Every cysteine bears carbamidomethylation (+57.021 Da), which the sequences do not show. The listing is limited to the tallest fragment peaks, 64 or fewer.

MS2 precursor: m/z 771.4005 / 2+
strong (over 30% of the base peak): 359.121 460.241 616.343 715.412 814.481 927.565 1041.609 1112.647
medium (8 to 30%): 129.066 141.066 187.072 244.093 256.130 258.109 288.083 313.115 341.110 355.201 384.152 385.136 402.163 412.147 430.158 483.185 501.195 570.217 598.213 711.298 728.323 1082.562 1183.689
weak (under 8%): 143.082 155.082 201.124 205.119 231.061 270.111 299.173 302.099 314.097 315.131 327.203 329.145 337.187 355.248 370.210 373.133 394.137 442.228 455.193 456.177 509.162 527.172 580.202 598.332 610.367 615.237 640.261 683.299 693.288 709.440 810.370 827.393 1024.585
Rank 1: AGDDAANLVVRPGTVS (99%)
PTMs: none
Theoretical neutral mass: 1540.7845 Da
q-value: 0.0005
From protein: Molybdopterin biosynthesis protein CNX1 (Mp_6g16140, A0AAF6BSL3)
Protein positions: 90-105
Observed mass: 1540.786 Da
Cleavage: one end was not made by the enzyme
Explained peaks: 205.119 (y2) | 460.241 (y5) | 616.343 (y6) | 715.412 (y7) | 814.481 (y8) | 927.565 (y9) | 1041.609 (y10) | 1112.647 (y11) | 1183.689 (y12) | 129.066 (b2) | 244.093 (b3) | 359.121 (b4) | 430.158 (b5) | 501.195 (b6) | 615.237 (b7) | 728.323 (b8) | 827.393 (b9) | 1082.562 (b11) | 442.228 (y5-H2O) | 598.332 (y6-H2O) | 1024.585 (y10-NH3) | 341.110 (b4-H2O) | 412.147 (b5-H2O) | 483.185 (b6-H2O) | 598.213 (b7-NH3) | 711.298 (b8-NH3) | 810.370 (b9-NH3) | 402.163 (a5) | 143.082 (AA internal) | 155.082 (PG internal) | 187.072 (DA internal) | 201.124 (TV internal) | 231.061 (DD internal) | 256.130 (PGT internal) | 258.109 (DAA internal) | 288.083 (GDD internal) | 299.173 (ANL internal) | 302.099 (DDA internal) | 327.203 (NLV internal) | 355.201 (PGTV internal) | 355.248 (VVR internal) | 370.210 (AANL internal)

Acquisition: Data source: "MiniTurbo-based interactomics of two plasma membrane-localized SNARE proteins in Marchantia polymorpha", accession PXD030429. The material is from Marchantia polymorpha. The sample was digested using trypsin. Fragment spectra were generated by HCD and measured on Q Exactive.